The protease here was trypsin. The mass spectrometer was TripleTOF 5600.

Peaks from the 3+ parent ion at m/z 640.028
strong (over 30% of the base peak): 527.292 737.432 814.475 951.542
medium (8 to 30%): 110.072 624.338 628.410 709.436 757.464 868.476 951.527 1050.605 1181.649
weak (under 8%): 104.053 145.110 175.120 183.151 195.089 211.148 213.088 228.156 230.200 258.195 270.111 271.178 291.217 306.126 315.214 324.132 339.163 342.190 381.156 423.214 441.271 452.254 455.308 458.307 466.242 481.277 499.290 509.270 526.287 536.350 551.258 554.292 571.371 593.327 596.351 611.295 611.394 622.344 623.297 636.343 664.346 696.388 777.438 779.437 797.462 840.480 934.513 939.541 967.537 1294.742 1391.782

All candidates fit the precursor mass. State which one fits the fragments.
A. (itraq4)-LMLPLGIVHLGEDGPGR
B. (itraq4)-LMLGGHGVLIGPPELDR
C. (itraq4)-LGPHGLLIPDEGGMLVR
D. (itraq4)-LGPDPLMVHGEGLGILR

(itraq4)-LGPDPLMVHGEGLGILR, choice D. Matched b and y ions per candidate: 2 for A, 2 for B, 3 for C and 18 for D.

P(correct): 99%
Peak identities:
- 527.292: b4
- 814.475: y8
- 951.542: y9
- 737.432: b6
- 110.072: imm H
- 868.476: b7
- 1050.605: y10
- 624.338: b5
- 628.410: y6
- 709.436: a6
- 1181.649: y11
- 757.464: y7
- 258.195: b1
- 175.120: y1
- 145.110: intact tag
- 840.480: a7
- 1391.782: y13
- 967.537: b8
- 271.178: y2-NH3
- 458.307: y4
- 934.513: y9-NH3
- 195.089: int HG
- 315.214: b2
- 797.462: y8-NH3
- 213.088: int PD
- 230.200: a1
- 1294.742: y12
- 324.132: int HGE
- 696.388: y13^2
- 596.351: a5
- 104.053: imm M
- 611.394: y6-NH3
- 939.541: a8